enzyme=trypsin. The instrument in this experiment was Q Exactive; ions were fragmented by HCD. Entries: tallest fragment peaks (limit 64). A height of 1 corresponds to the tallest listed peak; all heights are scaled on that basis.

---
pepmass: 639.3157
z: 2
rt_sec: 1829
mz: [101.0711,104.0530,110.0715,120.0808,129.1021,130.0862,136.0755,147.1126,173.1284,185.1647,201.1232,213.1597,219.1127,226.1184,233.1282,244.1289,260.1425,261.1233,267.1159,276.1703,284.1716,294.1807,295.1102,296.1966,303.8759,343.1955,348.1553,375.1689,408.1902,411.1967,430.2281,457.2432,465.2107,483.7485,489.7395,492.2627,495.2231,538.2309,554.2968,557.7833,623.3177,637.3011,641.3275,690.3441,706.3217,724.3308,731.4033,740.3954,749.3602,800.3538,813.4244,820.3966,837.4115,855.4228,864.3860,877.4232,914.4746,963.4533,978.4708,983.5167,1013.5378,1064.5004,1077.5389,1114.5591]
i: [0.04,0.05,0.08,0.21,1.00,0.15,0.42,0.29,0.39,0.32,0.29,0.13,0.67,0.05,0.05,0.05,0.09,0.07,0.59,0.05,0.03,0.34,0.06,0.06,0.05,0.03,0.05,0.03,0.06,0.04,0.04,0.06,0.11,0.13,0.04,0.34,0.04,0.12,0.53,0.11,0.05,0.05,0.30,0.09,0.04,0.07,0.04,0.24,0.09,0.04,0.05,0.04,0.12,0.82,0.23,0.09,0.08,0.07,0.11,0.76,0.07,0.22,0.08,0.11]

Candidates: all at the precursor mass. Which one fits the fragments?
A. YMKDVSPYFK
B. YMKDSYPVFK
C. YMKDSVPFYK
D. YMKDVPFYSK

A

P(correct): 99%
Fragment ions:
147.1126: y1
294.1807: y2
457.2432: y3
554.2968: y4
641.3275: y5
740.3954: y6
855.4228: y7
983.5167: y8
492.2627: y8++
1114.5591: y9
557.7833: y9++
295.1102: b2
538.2309: b4
637.3011: b5
724.3308: b6
411.1967: b7++
129.1021: y1-H2O
130.0862: y1-NH3
276.1703: y2-H2O
623.3177: y5-H2O
837.4115: y7-H2O
483.7485: y8-NH3++
706.3217: b6-H2O
267.1159: a2
233.1282: internal-PY-CO
244.1289: internal-KD
260.1425: internal-MK
261.1233: internal-PY
343.1955: internal-KDV
348.1553: internal-SPY
375.1689: internal-MKD
408.1902: internal-PYF
430.2281: internal-KDVS
495.2231: internal-SPYF
104.0530: imm. M
120.0808: imm. F
136.0755: imm. Y
Probable co-eluting peptide: TVVTGIEM[+15.9949]FHK, 2+, precursor 639.33. Ions: b2 201.1232, y2 284.1716, y6 820.3966, y7 877.4232, y8 978.4708, y9 1077.5389